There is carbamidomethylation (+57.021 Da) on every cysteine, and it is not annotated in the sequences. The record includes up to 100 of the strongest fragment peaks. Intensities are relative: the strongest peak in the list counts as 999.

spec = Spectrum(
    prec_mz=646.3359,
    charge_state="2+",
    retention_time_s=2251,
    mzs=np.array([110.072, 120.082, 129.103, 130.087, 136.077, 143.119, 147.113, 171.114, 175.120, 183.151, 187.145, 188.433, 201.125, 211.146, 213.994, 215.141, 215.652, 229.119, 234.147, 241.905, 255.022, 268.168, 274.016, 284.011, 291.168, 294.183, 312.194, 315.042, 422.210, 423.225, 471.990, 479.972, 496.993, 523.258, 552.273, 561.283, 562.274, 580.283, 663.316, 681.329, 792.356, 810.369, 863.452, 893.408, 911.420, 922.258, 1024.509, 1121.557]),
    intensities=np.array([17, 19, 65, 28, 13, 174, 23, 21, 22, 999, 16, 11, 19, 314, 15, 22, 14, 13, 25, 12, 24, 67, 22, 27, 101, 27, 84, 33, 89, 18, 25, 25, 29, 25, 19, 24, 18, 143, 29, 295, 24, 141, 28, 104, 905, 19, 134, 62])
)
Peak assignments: 129.103 = y1-H2O | 130.087 = y1-NH3 | 143.119 = a2 | 147.113 = y1 | 171.114 = b2 | 183.151 = internal IP-CO | 187.145 = internal IT-CO | 211.146 = internal IP | 215.141 = internal IT | 234.147 = y2 | 268.168 = b3 | 291.168 = y3 | 294.183 = internal PIT-H2O | 312.194 = internal PIT | 422.210 = y4 | 523.258 = y5 | 552.273 = y11-H2O++ | 561.283 = y11++ | 562.274 = y6-H2O | 580.283 = y6 | 663.316 = y7-H2O | 681.329 = y7 | 792.356 = y8-H2O | 810.369 = y8 | 893.408 = y9-H2O | 911.420 = y9 | 1024.509 = y10 | 1121.557 = y11
Call: GIPITETGTMGSK [near certain]
PTMs: none; Formula: C54H94N14O20S; Calculated mass: 1290.6490 Da; Error: +6.4 ppm; From protein: Inosine-5'-monophosphate dehydrogenase 1 (IMPDH1, P20839); Residues whose order the peaks leave open: G1-I2

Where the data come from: The sample comes from Homo sapiens. The data were collected using HCD fragmentation.